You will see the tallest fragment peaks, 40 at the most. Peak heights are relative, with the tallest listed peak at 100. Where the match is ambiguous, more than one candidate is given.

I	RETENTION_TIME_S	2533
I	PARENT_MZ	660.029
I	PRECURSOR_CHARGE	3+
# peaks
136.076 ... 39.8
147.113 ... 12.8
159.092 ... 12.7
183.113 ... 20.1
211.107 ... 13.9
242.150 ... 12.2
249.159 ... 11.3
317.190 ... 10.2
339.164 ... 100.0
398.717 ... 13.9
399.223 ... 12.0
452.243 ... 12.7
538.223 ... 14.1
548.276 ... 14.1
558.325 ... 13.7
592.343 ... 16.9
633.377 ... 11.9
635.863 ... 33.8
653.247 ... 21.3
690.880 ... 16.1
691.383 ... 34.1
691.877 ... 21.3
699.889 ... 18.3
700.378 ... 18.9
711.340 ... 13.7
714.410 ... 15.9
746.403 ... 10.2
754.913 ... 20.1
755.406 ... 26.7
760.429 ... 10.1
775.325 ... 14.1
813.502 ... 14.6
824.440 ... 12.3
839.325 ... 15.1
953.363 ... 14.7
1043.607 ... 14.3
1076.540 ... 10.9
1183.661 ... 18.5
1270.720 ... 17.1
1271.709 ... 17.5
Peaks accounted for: 147.11 is y1+ +K, 558.33 is y6+, 813.50 is y8+ +VR, 1183.66 is y12+, 592.34 is y12++, 1270.72 is y13+ +S, 635.86 is y13++, 699.89 is y14++ +Q, 211.11 is b2+ +[-17.0265]-QV, 339.16 is b3+ +Q, 452.24 is b4+ +L, 690.88 is y14-H2O++, 691.38 is y14-NH3++, 754.91 is y15-H2O++, 755.41 is y15-NH3++, 183.11 is a2+, 242.15 is int QL
Best match: [-17.0265]-QVQLQQSGAELVRPGASVK - 99%
Mods: cyclisation to pyroglutamate on the N-terminus | Calculated monoisotopic mass: 1977.0643 Da | Matched intensity: 53% | Backbone bonds with an ion: 9 of 18

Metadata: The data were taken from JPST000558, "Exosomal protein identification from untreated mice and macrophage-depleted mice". Organism: Mus musculus. The sample: material: plasma-derived exosomes; treatment: macrophage depletion. Digestion protease: trypsin. The mass spectrometer was Q Exactive.